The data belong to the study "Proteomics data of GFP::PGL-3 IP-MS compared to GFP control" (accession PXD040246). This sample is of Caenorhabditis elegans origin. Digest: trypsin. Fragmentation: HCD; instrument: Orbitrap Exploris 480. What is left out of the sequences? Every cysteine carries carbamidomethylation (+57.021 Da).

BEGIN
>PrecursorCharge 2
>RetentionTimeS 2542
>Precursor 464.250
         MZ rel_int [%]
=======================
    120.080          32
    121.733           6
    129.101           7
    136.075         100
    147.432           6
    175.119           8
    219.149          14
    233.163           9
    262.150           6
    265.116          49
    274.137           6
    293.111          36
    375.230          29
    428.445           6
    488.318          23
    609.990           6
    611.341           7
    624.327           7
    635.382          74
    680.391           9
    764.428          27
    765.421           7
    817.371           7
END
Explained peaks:
136.08,Imm-Y
635.38,y5
265.12,a2
293.11,b2
120.08,Imm-F
375.23,y3
764.43,y6
488.32,y4
175.12,y1
262.15,y2
Ranked matches:
* YEFLLSR - confident
Mods: none
Monoisotopic mass: 926.4862 Da
Protein: RNA polymerase II-associated factor 1 homolog (pafo-1, P90783)
Location: 279-285
Protein's organism: Caenorhabditis elegans
Precursor neutral mass: 926.485 Da
Residues the ladder does not order: none